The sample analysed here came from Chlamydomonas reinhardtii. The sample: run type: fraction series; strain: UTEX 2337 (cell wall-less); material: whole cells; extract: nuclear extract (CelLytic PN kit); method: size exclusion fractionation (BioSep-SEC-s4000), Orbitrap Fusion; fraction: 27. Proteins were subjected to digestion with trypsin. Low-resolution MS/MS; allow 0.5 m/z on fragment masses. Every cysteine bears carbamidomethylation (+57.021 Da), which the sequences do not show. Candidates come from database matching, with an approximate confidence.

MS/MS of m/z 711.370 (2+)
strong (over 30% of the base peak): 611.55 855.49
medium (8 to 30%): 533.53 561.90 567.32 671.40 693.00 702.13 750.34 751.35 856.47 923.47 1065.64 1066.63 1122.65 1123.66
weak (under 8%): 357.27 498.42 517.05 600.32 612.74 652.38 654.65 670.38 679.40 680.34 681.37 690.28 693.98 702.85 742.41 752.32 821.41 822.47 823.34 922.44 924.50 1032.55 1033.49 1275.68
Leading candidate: AEVGPLPSPTYYK
Assignment confidence: 99%
Theoretical neutral mass: 1420.7238 Da | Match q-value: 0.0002 | Source protein: Amine oxidase (CHLRE_13g572750v5, A0A2K3CZT6) | Residues: 157-169 | Organism: Chlamydomonas reinhardtii | Precursor neutral mass: 1420.725 Da | Order taken from the database: A1-E2, P5-L6, P7-S8, P9-Y12
Peak annotations: b4 (357.27); y9 2+ (533.53); y10 2+ (561.90); b6 (567.32); y11 2+ (611.55); y5 (671.40); b8 (751.35); b8 isotope (752.32); y7 (855.49); y7 isotope (856.47); y9 (1065.64); y9 isotope (1066.63); y10 (1122.65); y10 isotope (1123.66); b12 (1275.68)